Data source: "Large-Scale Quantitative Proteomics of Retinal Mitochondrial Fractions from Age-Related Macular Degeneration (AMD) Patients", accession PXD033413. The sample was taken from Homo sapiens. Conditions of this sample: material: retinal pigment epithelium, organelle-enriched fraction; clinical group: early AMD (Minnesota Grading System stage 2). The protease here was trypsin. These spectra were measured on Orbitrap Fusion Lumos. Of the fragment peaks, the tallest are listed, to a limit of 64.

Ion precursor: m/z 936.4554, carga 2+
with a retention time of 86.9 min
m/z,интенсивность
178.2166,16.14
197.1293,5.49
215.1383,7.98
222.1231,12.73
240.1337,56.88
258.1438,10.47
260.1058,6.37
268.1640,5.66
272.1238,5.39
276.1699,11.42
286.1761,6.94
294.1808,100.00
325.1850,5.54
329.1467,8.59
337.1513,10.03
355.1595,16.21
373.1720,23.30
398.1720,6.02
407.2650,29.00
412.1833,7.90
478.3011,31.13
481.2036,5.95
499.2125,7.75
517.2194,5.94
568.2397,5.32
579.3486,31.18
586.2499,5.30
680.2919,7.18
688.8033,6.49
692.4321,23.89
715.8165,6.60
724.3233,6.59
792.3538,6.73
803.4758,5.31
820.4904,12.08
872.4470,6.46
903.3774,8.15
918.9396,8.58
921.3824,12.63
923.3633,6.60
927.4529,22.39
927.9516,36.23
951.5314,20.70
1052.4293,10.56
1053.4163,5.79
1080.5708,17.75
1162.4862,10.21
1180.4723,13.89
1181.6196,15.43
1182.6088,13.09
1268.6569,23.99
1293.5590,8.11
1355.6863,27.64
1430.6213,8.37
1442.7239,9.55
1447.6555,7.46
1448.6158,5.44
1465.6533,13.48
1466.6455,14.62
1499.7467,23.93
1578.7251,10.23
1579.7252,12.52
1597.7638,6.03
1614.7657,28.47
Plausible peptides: {"EKDGSSSTEMQLTAIFK": 0.99}
Modifications: none
Error: -1.1 ppm
Matched intensity: 82%
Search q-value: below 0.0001
Source protein: Interphotoreceptor matrix proteoglycan 1 (IMPG1, Q17R60)
Species: Homo sapiens
Neutral mass: 1870.896 Da
Explained peaks: [(294.1808, "y2"), (407.2650, "y3"), (478.3011, "y4"), (579.3486, "y5"), (692.4321, "y6"), (820.4904, "y7"), (951.5314, "y8"), (1080.5708, "y9"), (1181.6196, "y10"), (1268.6569, "y11"), (1355.6863, "y12"), (1442.7239, "y13"), (1499.7467, "y14"), (1614.7657, "y15"), (258.1438, "b2"), (373.1720, "b3"), (517.2194, "b5"), (921.3824, "b9"), (1052.4293, "b10"), (1180.4723, "b11"), (1293.5590, "b12"), (1465.6533, "b14"), (1578.7251, "b15"), (276.1699, "y2-H2O"), (803.4758, "y7-NH3"), (240.1337, "b2-H2O"), (355.1595, "b3-H2O"), (412.1833, "b4-H2O"), (499.2125, "b5-H2O"), (586.2499, "b6-H2O"), (903.3774, "b9-H2O"), (688.8033, "b13-H2O^2+"), (1448.6158, "b14-NH3"), (724.3233, "b14-H2O^2+"), (927.4529, "prec-H2O^2+"), (927.9516, "prec-NH3^2+"), (197.1293, "int(LT-H2O)"), (215.1383, "int(LT)"), (260.1058, "int(MQ)"), (268.1640, "int(LTA-H2O)"), (286.1761, "int(LTA)"), (1466.6455, "b14 iso1"), (1579.7252, "b15 iso1")]